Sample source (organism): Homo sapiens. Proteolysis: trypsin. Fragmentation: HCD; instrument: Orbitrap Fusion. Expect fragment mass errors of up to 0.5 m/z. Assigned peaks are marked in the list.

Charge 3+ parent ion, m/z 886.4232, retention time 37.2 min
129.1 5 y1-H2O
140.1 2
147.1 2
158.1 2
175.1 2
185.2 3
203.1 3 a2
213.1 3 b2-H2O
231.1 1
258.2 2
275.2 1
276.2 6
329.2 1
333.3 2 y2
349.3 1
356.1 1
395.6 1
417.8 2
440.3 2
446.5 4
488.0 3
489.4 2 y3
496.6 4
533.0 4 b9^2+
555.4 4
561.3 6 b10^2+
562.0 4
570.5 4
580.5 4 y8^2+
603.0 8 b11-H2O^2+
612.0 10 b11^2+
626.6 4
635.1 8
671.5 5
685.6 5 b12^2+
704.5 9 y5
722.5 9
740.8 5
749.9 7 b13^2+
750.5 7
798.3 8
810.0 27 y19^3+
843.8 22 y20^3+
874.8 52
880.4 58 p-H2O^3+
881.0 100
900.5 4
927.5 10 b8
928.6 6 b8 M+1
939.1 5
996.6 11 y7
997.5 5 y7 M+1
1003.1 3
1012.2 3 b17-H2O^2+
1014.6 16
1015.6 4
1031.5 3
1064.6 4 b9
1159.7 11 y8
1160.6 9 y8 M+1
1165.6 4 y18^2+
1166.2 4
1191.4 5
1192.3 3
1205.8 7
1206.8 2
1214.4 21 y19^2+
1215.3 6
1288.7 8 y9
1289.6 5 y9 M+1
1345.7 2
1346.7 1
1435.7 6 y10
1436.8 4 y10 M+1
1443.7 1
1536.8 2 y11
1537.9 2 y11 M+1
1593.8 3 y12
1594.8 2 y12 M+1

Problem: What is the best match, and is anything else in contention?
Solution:
* ETPPRFAQHGTFEYEYSQRWK, 0.99

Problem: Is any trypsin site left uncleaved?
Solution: Missed after R5 and R19; count 2.

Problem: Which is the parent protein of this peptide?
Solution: Splicing factor, proline- and glutamine-rich (SFPQ, P23246), residues 475 to 495.